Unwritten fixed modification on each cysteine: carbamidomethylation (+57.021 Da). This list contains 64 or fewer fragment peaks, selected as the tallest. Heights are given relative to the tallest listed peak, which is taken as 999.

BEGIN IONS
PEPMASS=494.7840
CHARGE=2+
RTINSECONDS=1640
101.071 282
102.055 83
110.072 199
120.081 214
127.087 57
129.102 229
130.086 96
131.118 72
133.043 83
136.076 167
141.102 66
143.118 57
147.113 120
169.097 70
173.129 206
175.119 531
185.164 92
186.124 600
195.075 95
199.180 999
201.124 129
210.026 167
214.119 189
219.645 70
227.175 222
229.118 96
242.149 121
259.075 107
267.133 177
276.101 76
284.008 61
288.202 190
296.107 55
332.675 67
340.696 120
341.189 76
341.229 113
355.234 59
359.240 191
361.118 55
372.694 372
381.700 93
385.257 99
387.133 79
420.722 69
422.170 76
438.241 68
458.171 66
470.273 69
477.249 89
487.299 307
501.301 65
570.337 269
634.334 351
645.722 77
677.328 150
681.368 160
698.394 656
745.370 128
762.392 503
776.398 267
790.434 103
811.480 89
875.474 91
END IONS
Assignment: LLQM(+15.99)QALR (firm)
Molecular formula: C42H77N13O12S; Matched intensity: 48%; Backbone bonds with an ion: 7 of 7; Measured neutral mass: 987.553 Da; Residues whose order the peaks leave open: none
Explained peaks:
101.071  immonium Q
175.119  y1
199.180  a2
227.175  b2
288.202  y2
341.229  y3-H2O
355.234  b3
359.240  y3
381.700  y6++
438.241  y7++
470.273  y4-NH3
487.299  y4
570.337  y5-CH4SO
634.334  y5
698.394  y6-CH4SO
745.370  y6-NH3
762.392  y6
811.480  y7-CH4SO
875.474  y7

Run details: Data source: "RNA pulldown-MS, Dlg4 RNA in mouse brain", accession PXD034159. Species: Mus musculus. Sample details: material: brain lysate; extract: RNA pulldown eluate (biotin elution). Digestion enzyme: trypsin. Acquired on Q Exactive HF.